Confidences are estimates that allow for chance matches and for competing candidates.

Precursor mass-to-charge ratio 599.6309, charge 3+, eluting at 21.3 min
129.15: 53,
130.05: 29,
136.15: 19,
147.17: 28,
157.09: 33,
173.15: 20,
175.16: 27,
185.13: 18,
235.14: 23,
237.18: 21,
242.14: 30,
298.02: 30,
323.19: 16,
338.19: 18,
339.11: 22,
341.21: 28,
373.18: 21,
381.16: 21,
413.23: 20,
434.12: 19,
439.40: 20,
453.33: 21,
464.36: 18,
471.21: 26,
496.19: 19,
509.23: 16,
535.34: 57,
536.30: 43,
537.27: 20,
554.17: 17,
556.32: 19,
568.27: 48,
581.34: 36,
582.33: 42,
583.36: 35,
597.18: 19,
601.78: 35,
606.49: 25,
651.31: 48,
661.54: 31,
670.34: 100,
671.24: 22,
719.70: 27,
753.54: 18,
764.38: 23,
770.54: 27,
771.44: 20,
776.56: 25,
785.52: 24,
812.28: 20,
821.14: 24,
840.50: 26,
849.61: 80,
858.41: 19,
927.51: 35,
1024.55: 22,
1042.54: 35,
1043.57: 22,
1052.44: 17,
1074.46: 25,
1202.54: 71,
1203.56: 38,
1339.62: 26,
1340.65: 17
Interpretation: VGTTVHC[Carbamidomethyl]DYLNRPHK
Estimated confidence: very high
Formula: C77H121N25O23S
Calculated mass: 1795.8788 Da
Precursor error: -4.4 ppm
Matched intensity: 46%
Bond coverage: 12 of 14
Species: Homo sapiens
Neutral mass: 1795.871 Da
Assigned peaks:
m/z 147.17: y1
m/z 381.16: y3
m/z 651.31: y5
m/z 764.38: y6
m/z 927.51: y7
m/z 464.36: y7++
m/z 1042.54: y8
m/z 1202.54: y9
m/z 601.78: y9++
m/z 1339.62: y10
m/z 670.34: y10++
m/z 719.70: y11++
m/z 770.54: y12++
m/z 821.14: y13++
m/z 849.61: y14++
m/z 157.09: b2
m/z 1024.55: y8-H2O
m/z 840.50: y14-H2O++
m/z 341.21: b4-H2O
m/z 129.15: a2 or y1-H2O
m/z 136.15: imm. Y
m/z 1043.57: y8 iso1
m/z 1203.56: y9 iso1
m/z 1340.65: y10 iso1

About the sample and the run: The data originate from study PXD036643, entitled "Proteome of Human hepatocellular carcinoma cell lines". The sample was sourced from Homo sapiens. Proteins were proteolysed with trypsin. Mass spectrometer Q Exactive HF, fragmentation HCD. Fragment m/z values are accurate only to about 0.5.